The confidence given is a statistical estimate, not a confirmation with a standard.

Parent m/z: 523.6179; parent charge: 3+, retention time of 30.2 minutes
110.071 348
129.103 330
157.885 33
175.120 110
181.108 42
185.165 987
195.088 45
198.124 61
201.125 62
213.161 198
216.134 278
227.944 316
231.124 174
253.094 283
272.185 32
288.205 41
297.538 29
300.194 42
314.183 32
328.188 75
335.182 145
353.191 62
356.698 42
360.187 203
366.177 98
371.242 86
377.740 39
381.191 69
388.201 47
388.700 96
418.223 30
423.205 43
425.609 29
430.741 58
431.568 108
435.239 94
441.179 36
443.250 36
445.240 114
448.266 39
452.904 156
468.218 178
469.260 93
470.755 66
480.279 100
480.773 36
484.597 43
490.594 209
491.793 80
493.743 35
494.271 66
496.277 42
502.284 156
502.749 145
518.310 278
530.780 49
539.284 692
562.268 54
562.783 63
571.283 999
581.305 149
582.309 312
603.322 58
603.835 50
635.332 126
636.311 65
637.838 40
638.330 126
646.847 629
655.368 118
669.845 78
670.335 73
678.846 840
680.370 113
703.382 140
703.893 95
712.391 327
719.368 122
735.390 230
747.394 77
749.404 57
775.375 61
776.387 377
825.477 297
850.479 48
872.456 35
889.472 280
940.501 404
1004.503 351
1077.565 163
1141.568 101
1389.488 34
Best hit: VISKHDLGHFM(ox)LR (prob. 0.99)
Elemental formula: C70H113N21O18S | Error: +1.6 ppm | Backbone bonds with an ion: 12 of 12 | Residues whose order the peaks leave open: none
Annotated peaks: 175.120 (y1), 288.205 (y2), 435.239 (y3), 582.309 (y4), 719.368 (y5), 360.187 (y5++), 776.387 (y6), 388.700 (y6++), 889.472 (y7), 445.240 (y7++), 1004.503 (y8), 502.749 (y8++), 1141.568 (y9), 571.283 (y9++), 635.332 (y10++), 678.846 (y11++), 452.904 (y11+++), 735.390 (y12++), 490.594 (y12+++), 213.161 (b2), 300.194 (b3), 680.370 (b6), 850.479 (b8), 494.271 (b9++), 371.242 (y3-CH4SO), 518.310 (y4-CH4SO), 655.368 (y5-CH4SO), 328.188 (y5-CH4SO++), 712.391 (y6-CH4SO), 356.698 (y6-CH4SO++), 825.477 (y7-CH4SO), 872.456 (y7-NH3), 940.501 (y8-CH4SO), 470.755 (y8-CH4SO++), 493.743 (y8-H2O++), 1077.565 (y9-CH4SO), 539.284 (y9-CH4SO++), 646.847 (y11-CH4SO++), 669.845 (y11-H2O++), 670.335 (y11-NH3++), 185.165 (a2), 502.284 (p-CH4SO+++), 195.088 (GH internal), 198.124 (SK-H2O internal), 201.125 (IS internal), 216.134 (SK internal), 253.094 (HD internal), 335.182 (SKH-H2O internal), 353.191 (SKH internal), 366.177 (HDL internal), 381.191 (KHD internal), 468.218 (SKHD internal), 110.071 (imm H)

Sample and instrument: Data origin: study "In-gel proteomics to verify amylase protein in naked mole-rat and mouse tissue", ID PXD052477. Species listed for the study: Mus musculus and Heterocephalus glaber. The peptides come from proteins digested with trypsin. For these measurements the instrument was Orbitrap Exploris 480 and fragmentation was done by HCD.